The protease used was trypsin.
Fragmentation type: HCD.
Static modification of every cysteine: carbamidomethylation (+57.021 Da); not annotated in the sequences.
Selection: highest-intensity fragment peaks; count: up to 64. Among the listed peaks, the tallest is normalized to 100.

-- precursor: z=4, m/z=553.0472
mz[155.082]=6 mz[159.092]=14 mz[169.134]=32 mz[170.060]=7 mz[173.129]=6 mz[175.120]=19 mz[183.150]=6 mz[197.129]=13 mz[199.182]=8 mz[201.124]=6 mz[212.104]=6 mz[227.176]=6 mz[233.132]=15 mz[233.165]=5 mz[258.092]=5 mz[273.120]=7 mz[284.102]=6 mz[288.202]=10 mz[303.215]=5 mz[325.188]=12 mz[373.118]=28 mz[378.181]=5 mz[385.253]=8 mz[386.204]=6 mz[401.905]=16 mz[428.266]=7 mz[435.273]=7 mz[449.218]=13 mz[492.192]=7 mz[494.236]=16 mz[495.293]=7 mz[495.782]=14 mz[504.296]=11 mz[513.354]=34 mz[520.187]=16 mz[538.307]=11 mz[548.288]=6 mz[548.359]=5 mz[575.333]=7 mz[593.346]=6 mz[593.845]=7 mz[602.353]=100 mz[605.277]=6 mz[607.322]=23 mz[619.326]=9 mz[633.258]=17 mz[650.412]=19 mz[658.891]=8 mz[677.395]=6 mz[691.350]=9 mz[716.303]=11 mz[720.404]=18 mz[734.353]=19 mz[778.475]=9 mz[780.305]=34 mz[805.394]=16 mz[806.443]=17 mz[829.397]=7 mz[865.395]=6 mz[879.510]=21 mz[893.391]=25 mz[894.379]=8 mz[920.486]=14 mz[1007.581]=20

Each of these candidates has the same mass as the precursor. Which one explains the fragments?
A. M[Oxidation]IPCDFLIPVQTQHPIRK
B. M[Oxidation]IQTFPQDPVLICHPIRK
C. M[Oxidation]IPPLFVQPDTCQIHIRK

The answer is M[Oxidation]IPCDFLIPVQTQHPIRK, option A.

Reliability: firm
Peak labels: 602.353 = y10^2; 513.354 = y4; 780.305 = b6; 373.118 = int PCD; 893.391 = b7; 879.510 = y7; 1007.581 = y8; 650.412 = y5; 520.187 = int PCDF; 401.905 = y10^3; 233.132 = a2; 495.782 = y8-17^2; 197.129 = b2-64; 325.188 = int PVQ; 504.296 = y8^2; 778.475 = y6; 691.350 = int PVQTQH; 199.182 = int LI-28; 658.891 = y11^2; 495.293 = y8-18^2; 593.845 = y10-17^2; 829.397 = b7-64; 227.176 = int LI; 593.346 = y10-18^2; 865.395 = a7; 258.092 = int PC; 303.215 = y2